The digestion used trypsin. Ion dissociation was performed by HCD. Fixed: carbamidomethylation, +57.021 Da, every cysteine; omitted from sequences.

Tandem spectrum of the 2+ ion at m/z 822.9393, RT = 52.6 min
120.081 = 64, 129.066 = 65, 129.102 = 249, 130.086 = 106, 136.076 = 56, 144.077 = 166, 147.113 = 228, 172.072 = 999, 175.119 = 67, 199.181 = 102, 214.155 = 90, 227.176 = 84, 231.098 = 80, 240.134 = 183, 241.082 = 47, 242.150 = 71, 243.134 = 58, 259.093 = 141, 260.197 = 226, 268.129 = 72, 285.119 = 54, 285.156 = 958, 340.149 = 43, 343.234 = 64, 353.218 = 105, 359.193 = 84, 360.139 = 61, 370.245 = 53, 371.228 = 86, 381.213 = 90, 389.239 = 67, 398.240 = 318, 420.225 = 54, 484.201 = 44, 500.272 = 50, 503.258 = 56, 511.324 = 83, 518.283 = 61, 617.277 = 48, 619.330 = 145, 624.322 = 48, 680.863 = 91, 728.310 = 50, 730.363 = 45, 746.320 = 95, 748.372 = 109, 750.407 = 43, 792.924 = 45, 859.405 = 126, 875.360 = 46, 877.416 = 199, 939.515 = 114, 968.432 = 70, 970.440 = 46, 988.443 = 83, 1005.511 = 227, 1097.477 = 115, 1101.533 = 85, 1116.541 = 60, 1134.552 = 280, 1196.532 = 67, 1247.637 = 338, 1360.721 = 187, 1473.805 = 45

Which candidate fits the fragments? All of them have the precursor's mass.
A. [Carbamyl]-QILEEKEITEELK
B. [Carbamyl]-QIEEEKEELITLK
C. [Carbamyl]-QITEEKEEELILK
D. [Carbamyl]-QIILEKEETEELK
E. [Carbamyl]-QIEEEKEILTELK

The answer is D. b and y ions that find a matching peak: 13 for A, 7 for B, 7 for C, 19 for D and 8 for E.

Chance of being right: 99%
Fragment annotation:
147.113 y1
260.197 y2
389.239 y3
518.283 y4
619.330 y5
748.372 y6
877.416 y7
1005.511 y8
503.258 y8²⁺
1134.552 y9
1247.637 y10
624.322 y10²⁺
1360.721 y11
680.863 y11²⁺
1473.805 y12
172.072 b1
285.156 b2
398.240 b3
511.324 b4
129.102 y1-H2O
130.086 y1-NH3
371.228 y3-H2O
500.272 y4-H2O
730.363 y6-H2O
859.405 y7-H2O
1116.541 y9-H2O
268.129 b2-NH3
381.213 b3-NH3
144.077 a1
370.245 a3
199.181 internal II-CO
227.176 internal II
231.098 internal ET
241.082 internal EE-H2O
243.134 internal LE
259.093 internal EE
360.139 internal EET